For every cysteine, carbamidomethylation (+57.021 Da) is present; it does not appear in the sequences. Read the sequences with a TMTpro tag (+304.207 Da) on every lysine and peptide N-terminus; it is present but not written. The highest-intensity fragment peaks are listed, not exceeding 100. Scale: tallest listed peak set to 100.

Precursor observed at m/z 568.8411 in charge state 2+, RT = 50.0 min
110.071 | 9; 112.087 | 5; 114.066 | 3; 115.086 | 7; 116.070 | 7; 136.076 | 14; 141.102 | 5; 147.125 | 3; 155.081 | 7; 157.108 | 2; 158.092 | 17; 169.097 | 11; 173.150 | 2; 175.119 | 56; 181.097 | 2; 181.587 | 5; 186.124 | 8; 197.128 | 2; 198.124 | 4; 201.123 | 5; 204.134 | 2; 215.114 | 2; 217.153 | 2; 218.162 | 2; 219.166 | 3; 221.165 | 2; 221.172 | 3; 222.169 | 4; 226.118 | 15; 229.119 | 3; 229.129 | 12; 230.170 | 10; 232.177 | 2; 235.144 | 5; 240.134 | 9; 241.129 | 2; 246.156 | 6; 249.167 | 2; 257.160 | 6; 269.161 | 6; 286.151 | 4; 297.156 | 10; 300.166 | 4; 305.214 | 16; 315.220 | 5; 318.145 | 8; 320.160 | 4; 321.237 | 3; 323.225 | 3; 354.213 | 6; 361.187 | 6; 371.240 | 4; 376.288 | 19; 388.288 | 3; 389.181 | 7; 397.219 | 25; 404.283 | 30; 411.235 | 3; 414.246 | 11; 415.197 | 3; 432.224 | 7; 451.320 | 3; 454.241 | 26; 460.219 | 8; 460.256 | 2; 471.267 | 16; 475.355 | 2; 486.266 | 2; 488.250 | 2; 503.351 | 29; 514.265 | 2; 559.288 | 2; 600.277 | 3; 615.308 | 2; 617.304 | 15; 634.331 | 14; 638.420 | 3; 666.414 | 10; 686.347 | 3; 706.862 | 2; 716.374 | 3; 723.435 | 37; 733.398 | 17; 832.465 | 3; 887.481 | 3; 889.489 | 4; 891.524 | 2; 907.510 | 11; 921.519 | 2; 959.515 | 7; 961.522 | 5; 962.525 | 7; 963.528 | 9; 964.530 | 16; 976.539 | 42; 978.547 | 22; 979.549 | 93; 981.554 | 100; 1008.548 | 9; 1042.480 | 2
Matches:
- VVYGPAAR: 0.99
Modifications: only the fixed ones | Molecular formula: C46[13C]7H86N12[15N]2O13 | Calculated mass: 1135.6674 Da | Precursor mass error: +0.2 ppm | Matched intensity: 45% | Bond coverage: 6 of 7 | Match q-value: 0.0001 | Protein: Ectonucleotide pyrophosphatase/phosphodiesterase family member 1 (Enpp1, P06802)
Explained peaks: 175.119 = y1 | 246.156 = y2 | 414.246 = y4 | 471.267 = y5 | 634.331 = y6 | 733.398 = y7 | 404.283 = b1 | 503.351 = b2 | 666.414 = b3 | 723.435 = b4 | 891.524 = b6 | 157.108 = y1-18 | 158.092 = y1-17 | 229.129 = y2-17 | 300.166 = y3-17 | 397.219 = y4-17 | 454.241 = y5-17 | 617.304 = y6-17 | 716.374 = y7-17 | 376.288 = a1 | 475.355 = a2 | 638.420 = a3 | 226.118 = int. GPA | 240.134 = int. PAA | 297.156 = int. GPAA | 318.145 = int. YGP | 320.160 = int. VYG | 389.181 = int. YGPA | 112.087 = Imm-R-17 | 136.076 = Imm-Y | 305.214 = tag ion

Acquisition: The sample originates from Mus musculus. The sample: material: chondrocytes; extract: total protein (unenriched); fraction: 08. Protease used: trypsin. Instrument for these spectra: Orbitrap Fusion Lumos.